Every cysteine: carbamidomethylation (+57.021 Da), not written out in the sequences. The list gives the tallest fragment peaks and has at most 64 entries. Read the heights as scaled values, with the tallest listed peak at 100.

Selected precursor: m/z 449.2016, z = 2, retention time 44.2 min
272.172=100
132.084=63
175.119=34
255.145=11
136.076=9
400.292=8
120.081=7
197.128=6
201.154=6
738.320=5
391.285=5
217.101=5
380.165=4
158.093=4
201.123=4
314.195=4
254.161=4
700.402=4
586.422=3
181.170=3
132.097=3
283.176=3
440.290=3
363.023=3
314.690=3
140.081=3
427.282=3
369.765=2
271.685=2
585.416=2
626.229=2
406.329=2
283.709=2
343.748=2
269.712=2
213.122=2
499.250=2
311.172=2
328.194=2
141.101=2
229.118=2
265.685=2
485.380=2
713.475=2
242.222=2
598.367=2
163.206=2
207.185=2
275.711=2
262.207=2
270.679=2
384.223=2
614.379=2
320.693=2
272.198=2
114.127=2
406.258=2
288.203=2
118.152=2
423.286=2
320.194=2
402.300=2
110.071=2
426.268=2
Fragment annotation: a1 (132.084), imm Y (136.076), y1-NH3 (158.093), y1 (175.119), b2 (217.101), y2-H2O (254.161), y2-NH3 (255.145), y2 (272.172), b3 (380.165), b5 (626.229), y6 (738.320)
Best hit: [Dimethyl]-MGYMDPR
Conf.: high, 90%
Also possible: none
Formula: C38H60N10O11S2; Monoisotopic mass: 896.3884 Da; Precursor mass error: +0.2 ppm; Intensity explained: 64%; Cleavages seen: 5 of 6; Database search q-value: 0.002; Protein: Splicing factor, proline- and glutamine-rich (Sfpq, Q8VIJ6); Residues the ladder does not order: M4-D5

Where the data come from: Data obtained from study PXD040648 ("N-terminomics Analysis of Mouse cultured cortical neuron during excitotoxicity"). Taxonomy: Mus musculus. Conditions of this sample: strain: C57BL/6; material: primary cortical neurons (embryonic, 7 days in vitro); medium: neurobasal medium with B27; extract: N-terminal peptide enrichment (TAILS); fraction: fraction 2. The digestion used trypsin. Mass spectrometer: LTQ Orbitrap. Fragmentation method: HCD.